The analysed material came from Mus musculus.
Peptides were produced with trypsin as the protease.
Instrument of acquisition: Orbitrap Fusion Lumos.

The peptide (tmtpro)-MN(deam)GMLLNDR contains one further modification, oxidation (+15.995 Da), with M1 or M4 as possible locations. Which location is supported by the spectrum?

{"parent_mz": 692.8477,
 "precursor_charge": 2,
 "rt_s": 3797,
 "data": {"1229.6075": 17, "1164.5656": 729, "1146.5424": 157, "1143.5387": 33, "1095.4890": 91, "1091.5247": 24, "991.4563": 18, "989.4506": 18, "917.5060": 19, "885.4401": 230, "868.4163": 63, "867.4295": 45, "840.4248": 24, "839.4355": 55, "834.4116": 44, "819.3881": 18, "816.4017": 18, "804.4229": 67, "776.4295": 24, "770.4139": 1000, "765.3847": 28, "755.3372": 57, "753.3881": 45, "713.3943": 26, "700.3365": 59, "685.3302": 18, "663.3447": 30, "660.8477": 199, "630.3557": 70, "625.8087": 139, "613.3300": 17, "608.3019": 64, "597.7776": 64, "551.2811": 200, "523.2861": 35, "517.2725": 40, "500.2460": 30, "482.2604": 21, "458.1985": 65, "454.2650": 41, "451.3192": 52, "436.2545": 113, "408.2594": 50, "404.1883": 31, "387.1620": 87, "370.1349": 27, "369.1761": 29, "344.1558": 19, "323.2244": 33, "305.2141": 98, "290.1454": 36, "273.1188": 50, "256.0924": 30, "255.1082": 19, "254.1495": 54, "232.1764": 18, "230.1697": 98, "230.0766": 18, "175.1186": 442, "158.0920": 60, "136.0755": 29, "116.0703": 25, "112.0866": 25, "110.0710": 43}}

M4 carries the modification: (tmtpro)-MN(deam)GM(ox)LLNDR. Fits M4, not M1: b1 at 436.2545, b2 at 551.2811 and b3 at 608.3019.

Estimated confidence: confident
What each peak is:
m/z 112.0866: imm R-NH3
m/z 158.0920: y1-NH3
m/z 175.1186: y1
m/z 273.1188: y2-NH3
m/z 290.1454: y2
m/z 305.2141: intact tag
m/z 387.1620: y3-NH3
m/z 404.1883: y3
m/z 408.2594: a1
m/z 436.2545: b1
m/z 500.2460: y4-NH3
m/z 517.2725: y4
m/z 523.2861: a2
m/z 551.2811: b2
m/z 608.3019: b3
m/z 613.3300: y5-NH3
m/z 630.3557: y5
m/z 660.8477: precursor-CH4SO^2+
m/z 713.3943: y6-CH4SO
m/z 755.3372: b4
m/z 770.4139: y7-CH4SO
m/z 804.4229: b5-CH4SO
m/z 816.4017: y7-H2O
m/z 834.4116: y7
m/z 840.4248: a5
m/z 868.4163: b5
m/z 885.4401: y8-CH4SO
m/z 917.5060: b6-CH4SO